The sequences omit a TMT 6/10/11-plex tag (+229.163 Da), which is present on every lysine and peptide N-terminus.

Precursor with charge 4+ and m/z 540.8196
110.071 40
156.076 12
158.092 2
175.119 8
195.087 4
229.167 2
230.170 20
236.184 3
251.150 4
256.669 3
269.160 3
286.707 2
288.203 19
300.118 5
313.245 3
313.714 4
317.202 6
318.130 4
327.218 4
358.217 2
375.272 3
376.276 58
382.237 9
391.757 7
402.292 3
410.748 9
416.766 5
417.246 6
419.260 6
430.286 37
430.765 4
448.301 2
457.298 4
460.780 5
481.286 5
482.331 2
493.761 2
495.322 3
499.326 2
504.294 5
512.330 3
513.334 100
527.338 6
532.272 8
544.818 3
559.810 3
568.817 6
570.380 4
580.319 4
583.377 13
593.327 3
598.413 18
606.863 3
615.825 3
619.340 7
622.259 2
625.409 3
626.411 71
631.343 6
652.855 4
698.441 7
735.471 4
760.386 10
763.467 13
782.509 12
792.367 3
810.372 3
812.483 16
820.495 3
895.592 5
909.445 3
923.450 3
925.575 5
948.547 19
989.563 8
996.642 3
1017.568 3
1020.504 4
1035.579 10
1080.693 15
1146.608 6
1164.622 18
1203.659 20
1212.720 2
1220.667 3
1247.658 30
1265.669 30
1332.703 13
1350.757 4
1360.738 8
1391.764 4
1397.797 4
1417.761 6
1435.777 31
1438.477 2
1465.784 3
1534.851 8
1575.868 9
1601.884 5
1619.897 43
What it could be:
1. SLPVHGQSETIGVLHK (prob. 99%)
PTMs: only the fixed ones | Molecular formula: C91[13C]8H164N24[15N]2O27 | Monoisotopic mass: 2159.2468 Da | Intensity explained: 63% | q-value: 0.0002 | Observed mass: 2159.249 Da | Order taken from the database: none
Peak labels: {"y(1)": 376.276, "y(2)": 513.334, "y(3)++": 313.714, "y(5)": 782.509, "y(5)++": 391.757, "y(6)": 895.592, "y(6)++": 448.301, "y(7)": 996.642, "y(9)": 1212.720, "y(9)++": 606.863, "y(11)": 1397.797, "b(1)": 317.202, "b(2)": 430.286, "b(3)": 527.338, "b(4)": 626.411, "b(5)": 763.467, "b(5)++": 382.237, "b(6)": 820.495, "b(6)++": 410.748, "b(7)": 948.547, "b(8)": 1035.579, "b(9)": 1164.622, "b(10)": 1265.669, "b(12)": 1435.777, "b(13)": 1534.851, "y(2)-H2O": 495.322, "b(8)-H2O": 1017.568, "b(9)-H2O": 1146.608, "b(10)-H2O": 1247.658, "b(11)-H2O": 1360.738, "b(12)-H2O": 1417.761, "a(2)": 402.292, "a(4)": 598.413, "a(5)": 735.471, "HG internal": 195.087, "LH internal": 251.150, "SET-H2O internal": 300.118, "SET internal": 318.130, "immonium H": 110.071, "whole tag": 230.170}

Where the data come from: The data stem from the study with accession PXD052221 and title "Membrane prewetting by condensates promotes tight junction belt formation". Origin (species): Canis lupus familiaris. Sample details: strain: MDCK-II. The proteins underwent trypsin digestion. Instrument used: Orbitrap Fusion Lumos.